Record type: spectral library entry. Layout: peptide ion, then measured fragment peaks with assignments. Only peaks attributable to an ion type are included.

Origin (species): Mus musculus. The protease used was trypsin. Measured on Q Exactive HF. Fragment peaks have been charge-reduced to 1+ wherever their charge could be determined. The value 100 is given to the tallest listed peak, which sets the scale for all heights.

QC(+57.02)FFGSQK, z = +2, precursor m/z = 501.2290
{101.072, 32} [a1]
{120.081, 100} [imm. F]
{129.103, 44} [y1-H2O]
{130.087, 28} [y1-NH3]
{147.113, 40} [y1]
{272.071, 33} [b2-NH3]
{275.172, 6} [y2]
{362.205, 7} [y3]
{419.139, 9} [b3-NH3]
{419.227, 34} [y4]
{492.225, 8} [p-H2O^2]
{548.284, 6} [y5-H2O]
{566.296, 33} [y5]
{709.277, 11} [b6-H2O]
{713.363, 26} [y6]
Match confidence: near certain, 99%

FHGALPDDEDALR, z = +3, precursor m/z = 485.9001
{110.072, 19} [imm. H]
{120.081, 43} [imm. F]
{175.119, 87} [y1]
{285.135, 42} [b2]
{288.203, 17} [y2]
{328.114, 31} [int(PDD)]
{342.156, 18} [b3]
{359.240, 76} [y3]
{413.194, 30} [b4]
{465.713, 33} [y8^2]
{474.268, 73} [y4]
{508.268, 8} [b5-H2O]
{526.278, 100} [b5]
{585.300, 12} [y5-H2O]
{603.310, 34} [y5]
{700.325, 6} [y6-H2O]
{718.337, 49} [y6]
{833.363, 18} [y7]
Match confidence: near certain, 99%

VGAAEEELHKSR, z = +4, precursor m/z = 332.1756
{101.072, 24} [int(GA-CO)]
{102.056, 46} [imm. E]
{110.072, 47} [imm. H]
{112.088, 1} [imm. R-NH3]
{115.087, 8} [int(AA-CO)]
{129.066, 15} [int(GA)]
{129.103, 20} [a2]
{143.082, 6} [int(AA)]
{157.097, 42} [b2]
{173.092, 6} [int(AE-CO)]
{175.119, 15} [y1]
{200.103, 9} [int(GAA)]
{200.140, 1} [a3]
{201.087, 10} [int(AE)]
{228.135, 56} [b3]
{231.098, 5} [int(EE-CO)]
{241.082, 8} [int(EE-H2O)]
{244.141, 2} [y2-H2O]
{259.093, 6} [int(EE)]
{262.151, 41} [y2]
{266.161, 6} [int(HK)]
{271.177, 13} [a4]
{299.172, 14} [b4]
{329.146, 3} [int(GAAE)]
{373.220, 3} [y3-NH3]
{390.247, 55} [y3]
{510.280, 2} [y4-NH3]
{527.306, 100} [y4]
{540.777, 3} [y9-H2O^2]
{640.390, 30} [y5]
{751.422, 27} [y6-H2O]
{769.433, 18} [y6]
{880.465, 44} [y7-H2O]
{898.476, 24} [y7]
{1009.508, 30} [y8-H2O]
{1027.517, 13} [y8]
{1098.555, 20} [y9]
Match confidence: near certain, 99%